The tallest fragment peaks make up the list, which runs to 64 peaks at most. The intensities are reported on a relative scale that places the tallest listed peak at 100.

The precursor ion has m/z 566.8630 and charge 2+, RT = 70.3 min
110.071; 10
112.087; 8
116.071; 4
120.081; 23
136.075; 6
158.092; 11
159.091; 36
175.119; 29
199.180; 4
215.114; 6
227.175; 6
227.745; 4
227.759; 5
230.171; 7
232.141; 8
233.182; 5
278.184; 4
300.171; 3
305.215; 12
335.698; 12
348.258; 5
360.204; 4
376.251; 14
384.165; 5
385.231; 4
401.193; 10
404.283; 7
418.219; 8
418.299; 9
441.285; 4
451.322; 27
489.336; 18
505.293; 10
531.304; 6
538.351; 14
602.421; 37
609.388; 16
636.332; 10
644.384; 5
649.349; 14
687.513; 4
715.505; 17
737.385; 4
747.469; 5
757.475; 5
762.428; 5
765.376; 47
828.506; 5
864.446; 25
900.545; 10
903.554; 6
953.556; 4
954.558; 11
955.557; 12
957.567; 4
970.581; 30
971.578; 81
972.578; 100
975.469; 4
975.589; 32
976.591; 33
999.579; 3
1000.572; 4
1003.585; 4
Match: (+304.21)-ALLLWGR (near certain, 99%)
Modifications: a TMTpro tag on the N-terminus; Theoretical neutral mass: 1131.7089 Da; Explained intensity: 27%; Backbone bonds with an ion: 6 of 6; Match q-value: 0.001; From protein: Heat shock protein 75 kDa, mitochondrial (TRAP1, Q12931); Species: Homo sapiens; Precursor neutral mass: 1131.711 Da
Assigned peaks:
175.119 → y1
232.141 → y2
418.219 → y3
531.304 → y4
644.384 → y5
757.475 → y6
376.251 → b1
489.336 → b2
602.421 → b3
715.505 → b4
158.092 → y1-17
215.114 → y2-17
401.193 → y3-17
348.258 → a1
687.513 → a4
112.087 → imm R-17
159.091 → imm W
305.215 → tag ion

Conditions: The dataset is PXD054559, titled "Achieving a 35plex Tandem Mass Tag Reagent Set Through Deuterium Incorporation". The sample derives from Homo sapiens. Digestion was done with trypsin. The spectra were recorded with HCD fragmentation.